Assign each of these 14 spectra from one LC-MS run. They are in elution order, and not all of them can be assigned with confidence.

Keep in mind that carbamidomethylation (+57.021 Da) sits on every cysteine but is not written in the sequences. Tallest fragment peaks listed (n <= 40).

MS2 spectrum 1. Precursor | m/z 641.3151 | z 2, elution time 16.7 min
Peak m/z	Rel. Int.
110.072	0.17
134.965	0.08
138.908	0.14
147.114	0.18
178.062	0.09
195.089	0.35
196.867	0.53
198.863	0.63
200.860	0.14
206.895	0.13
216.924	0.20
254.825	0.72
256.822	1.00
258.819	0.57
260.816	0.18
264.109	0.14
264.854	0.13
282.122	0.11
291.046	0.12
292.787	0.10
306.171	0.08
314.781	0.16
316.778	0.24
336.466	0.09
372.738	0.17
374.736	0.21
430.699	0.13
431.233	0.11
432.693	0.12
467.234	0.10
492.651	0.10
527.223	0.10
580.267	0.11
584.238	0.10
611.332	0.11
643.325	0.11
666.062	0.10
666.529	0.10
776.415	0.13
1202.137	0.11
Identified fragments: 110.072 [immonium H]; 147.114 [y1]; 195.089 [b2]; 264.109 [b3-H2O]; 282.122 [b3]; 776.415 [y7]
Ranked matches:
#1 GHSSHSTQAEIK - 50%

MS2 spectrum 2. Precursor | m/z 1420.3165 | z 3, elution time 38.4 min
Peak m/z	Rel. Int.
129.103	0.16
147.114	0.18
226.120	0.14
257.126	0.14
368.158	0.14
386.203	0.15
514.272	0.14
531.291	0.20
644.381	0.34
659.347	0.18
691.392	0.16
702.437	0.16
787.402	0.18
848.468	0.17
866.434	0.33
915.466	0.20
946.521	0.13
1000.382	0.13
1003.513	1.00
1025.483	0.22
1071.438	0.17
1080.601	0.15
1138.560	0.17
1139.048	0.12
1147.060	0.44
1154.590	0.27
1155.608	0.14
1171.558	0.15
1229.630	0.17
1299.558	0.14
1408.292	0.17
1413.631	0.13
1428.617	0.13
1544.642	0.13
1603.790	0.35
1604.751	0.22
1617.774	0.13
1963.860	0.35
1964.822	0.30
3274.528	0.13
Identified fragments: nothing assigned
Ranked matches: no confident match

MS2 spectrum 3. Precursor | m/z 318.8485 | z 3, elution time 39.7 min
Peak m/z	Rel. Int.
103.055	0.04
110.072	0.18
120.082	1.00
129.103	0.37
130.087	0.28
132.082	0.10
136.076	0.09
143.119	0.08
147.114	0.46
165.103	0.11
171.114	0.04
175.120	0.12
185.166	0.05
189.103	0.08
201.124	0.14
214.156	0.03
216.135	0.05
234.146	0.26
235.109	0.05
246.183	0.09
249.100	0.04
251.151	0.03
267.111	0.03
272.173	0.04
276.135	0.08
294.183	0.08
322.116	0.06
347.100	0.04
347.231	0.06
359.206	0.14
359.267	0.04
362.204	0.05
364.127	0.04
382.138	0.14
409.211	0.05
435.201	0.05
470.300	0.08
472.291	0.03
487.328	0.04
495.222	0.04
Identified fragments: 110.072 [immonium H]; 129.103 [y1-H2O]; 130.087 [y1-NH3]; 147.114 [y1]; 216.135 [y2-H2O]; 234.146 [y2]; 347.231 [y3]; 364.127 [b3-H2O]; 382.138 [b3]; 495.222 [b4]
Ranked matches:
#1 DEHLLISK - 90%

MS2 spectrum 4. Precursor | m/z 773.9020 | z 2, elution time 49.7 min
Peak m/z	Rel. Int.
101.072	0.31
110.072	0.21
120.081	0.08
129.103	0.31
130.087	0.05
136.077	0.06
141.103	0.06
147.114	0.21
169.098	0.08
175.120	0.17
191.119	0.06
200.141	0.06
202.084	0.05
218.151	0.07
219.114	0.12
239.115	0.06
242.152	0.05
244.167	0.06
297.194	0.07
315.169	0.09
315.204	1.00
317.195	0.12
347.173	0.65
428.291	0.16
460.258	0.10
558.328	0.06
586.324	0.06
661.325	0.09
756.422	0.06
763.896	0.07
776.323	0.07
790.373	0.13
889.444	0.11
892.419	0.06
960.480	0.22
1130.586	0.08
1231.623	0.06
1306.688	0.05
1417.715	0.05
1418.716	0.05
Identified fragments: nothing assigned
Ranked matches: no reliable match

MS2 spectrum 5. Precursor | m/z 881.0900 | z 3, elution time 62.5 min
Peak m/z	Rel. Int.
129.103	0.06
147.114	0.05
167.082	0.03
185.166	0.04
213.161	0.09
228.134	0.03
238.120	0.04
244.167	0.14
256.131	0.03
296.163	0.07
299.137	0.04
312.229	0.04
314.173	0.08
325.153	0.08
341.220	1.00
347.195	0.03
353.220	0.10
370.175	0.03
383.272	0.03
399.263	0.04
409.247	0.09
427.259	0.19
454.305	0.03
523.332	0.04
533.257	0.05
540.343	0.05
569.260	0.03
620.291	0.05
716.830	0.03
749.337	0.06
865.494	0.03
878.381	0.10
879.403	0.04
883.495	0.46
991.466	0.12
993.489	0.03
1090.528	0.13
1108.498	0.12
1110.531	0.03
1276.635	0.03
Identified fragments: nothing assigned
Ranked matches: not identified

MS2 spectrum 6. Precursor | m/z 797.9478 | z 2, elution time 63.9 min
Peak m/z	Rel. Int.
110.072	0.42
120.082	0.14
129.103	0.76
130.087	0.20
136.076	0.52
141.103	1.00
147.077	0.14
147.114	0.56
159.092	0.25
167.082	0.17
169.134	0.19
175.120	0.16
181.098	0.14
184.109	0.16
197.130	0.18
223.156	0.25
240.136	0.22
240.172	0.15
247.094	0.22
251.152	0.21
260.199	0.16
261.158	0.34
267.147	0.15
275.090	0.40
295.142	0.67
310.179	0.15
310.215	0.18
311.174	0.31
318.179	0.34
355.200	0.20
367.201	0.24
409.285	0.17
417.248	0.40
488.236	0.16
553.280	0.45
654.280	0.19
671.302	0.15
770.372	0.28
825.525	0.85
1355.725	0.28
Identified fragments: 129.103 [y1-H2O]; 130.087 [y1-NH3]; 136.076 [immonium Y]; 147.114 [y1]; 240.172 [b2-NH3]; 261.158 [y2]; 553.280 [b9-NH3++]
Ranked matches:
#1 KKCVVYLCAVLNK - 30%

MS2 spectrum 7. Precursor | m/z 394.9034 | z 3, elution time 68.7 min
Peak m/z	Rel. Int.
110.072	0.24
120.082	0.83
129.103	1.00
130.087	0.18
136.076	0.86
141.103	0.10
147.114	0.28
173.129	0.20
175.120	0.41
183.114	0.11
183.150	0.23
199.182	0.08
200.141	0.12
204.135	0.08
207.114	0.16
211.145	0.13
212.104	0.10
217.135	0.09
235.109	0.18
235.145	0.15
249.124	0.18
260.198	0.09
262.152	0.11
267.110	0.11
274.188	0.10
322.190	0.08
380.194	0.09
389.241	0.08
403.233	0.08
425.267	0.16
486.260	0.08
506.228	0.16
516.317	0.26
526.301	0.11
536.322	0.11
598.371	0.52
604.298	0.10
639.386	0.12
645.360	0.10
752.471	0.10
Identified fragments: 110.072 [immonium H]; 129.103 [y1-H2O]; 130.087 [y1-NH3]; 136.076 [immonium Y]; 147.114 [y1]; 235.145 [a2]; 260.198 [y2]; 380.194 [IHE internal]; 389.241 [y3]; 425.267 [y7++]; 526.301 [y4]; 639.386 [y5]; 752.471 [y6]
Ranked matches:
#1 VYAPLIHELK - 99%

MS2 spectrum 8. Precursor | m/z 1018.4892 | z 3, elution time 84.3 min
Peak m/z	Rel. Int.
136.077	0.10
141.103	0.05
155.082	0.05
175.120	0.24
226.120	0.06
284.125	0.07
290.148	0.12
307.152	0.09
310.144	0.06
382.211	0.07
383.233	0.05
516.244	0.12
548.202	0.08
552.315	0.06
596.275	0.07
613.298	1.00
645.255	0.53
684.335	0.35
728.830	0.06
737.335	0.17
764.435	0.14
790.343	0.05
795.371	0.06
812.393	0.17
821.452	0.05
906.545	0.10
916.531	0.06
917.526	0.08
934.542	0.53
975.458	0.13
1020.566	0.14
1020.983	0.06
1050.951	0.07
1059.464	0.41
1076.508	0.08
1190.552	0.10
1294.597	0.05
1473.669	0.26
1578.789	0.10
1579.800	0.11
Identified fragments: nothing assigned
Ranked matches: unassigned

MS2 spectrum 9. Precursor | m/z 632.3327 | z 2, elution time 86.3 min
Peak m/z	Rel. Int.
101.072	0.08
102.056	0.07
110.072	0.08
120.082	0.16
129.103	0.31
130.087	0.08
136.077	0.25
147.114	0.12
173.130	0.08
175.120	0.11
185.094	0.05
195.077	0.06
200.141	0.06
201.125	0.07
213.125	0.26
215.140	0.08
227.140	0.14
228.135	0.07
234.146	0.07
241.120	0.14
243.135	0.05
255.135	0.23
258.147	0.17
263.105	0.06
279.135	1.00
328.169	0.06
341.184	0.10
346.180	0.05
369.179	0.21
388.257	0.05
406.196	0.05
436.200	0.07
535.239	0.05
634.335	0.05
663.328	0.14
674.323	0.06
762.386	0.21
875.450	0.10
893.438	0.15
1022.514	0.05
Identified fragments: nothing assigned
Ranked matches: not identified

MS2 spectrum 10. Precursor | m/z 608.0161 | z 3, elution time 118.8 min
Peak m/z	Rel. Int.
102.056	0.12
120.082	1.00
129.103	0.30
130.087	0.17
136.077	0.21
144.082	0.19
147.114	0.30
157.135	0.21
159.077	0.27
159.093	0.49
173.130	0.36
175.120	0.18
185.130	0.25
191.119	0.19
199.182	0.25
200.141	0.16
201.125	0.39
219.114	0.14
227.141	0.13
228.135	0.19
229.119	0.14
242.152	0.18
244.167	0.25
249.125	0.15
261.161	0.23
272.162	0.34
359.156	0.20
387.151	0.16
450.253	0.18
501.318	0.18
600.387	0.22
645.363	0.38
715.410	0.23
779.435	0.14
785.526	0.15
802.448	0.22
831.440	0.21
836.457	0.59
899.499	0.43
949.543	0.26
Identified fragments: nothing assigned
Ranked matches: no confident match

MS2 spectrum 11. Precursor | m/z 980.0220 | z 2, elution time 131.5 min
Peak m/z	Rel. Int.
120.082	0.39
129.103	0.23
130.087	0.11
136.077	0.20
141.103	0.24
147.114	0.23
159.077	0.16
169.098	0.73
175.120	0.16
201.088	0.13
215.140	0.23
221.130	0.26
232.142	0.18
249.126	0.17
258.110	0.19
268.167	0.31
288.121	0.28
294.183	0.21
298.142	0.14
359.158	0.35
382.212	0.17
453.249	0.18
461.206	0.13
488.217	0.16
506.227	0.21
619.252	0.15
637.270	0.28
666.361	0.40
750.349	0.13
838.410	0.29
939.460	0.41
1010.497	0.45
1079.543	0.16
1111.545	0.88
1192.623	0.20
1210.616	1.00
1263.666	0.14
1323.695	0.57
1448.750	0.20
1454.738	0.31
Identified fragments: nothing assigned
Ranked matches: unassigned
A peptide near this m/z would explain some peaks: TGEAFMIVTATGDSTFVGR, 2+, precursor 980.48. Ions: 159.077 [b2]; 175.120 [y1]; 232.142 [y2]; 288.121 [b3]; 359.158 [b4]; 506.227 [b5]; 666.361 [y6]; 750.349 [b7]; 838.410 [y8]; 1111.545 [y11]; 1323.695 [y13]; 1454.738 [y14]

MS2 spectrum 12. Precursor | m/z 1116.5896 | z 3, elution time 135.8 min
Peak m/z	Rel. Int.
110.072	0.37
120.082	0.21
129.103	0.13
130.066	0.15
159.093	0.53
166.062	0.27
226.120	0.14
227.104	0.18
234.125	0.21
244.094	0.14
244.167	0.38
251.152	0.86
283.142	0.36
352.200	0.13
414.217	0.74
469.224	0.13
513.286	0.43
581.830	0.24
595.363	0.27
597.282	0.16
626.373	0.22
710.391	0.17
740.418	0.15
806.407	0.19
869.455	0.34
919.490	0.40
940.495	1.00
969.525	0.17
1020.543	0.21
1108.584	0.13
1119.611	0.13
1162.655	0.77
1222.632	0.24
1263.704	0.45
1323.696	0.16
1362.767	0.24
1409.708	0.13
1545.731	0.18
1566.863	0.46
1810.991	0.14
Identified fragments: nothing assigned
Ranked matches: not identified

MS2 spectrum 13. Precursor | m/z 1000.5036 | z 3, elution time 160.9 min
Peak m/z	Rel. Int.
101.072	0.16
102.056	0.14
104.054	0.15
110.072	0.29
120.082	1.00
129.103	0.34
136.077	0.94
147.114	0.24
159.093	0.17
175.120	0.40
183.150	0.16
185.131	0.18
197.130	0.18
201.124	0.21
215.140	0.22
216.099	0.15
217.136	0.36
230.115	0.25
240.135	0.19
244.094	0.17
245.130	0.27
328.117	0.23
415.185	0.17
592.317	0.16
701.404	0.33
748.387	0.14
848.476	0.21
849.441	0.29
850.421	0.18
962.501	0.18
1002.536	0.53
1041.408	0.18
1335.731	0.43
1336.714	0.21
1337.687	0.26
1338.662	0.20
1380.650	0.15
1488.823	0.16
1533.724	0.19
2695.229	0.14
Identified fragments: nothing assigned
Ranked matches: unidentified

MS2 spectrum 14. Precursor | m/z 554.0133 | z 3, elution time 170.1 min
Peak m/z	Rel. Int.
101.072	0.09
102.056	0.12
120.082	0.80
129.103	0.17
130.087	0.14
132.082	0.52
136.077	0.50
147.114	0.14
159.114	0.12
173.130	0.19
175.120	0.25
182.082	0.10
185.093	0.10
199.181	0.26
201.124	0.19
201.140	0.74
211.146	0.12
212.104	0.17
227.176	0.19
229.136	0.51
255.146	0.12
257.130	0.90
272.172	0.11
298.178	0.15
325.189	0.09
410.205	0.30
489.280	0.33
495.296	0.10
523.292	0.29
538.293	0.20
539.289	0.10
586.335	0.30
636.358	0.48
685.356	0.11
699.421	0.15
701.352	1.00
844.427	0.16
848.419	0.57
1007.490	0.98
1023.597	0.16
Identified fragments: 175.120 [y1]; 199.181 [a2]; 227.176 [b2]; 255.146 [y2-NH3]; 272.172 [y2]; 586.335 [y5]; 699.421 [y6]; 1023.597 [y9]
Ranked matches:
#1 LLSPLLPNLLNSLPR - 90%

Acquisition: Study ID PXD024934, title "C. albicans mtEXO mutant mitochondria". Sample: Candida albicans. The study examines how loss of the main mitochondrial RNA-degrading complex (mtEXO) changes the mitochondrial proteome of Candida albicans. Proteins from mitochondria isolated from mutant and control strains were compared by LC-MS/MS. Conditions of this sample: material: isolated mitochondria; extract: FASP trypsin digest. Digestion enzyme: trypsin. For these measurements the instrument was LTQ Orbitrap Elite and fragmentation was done by HCD.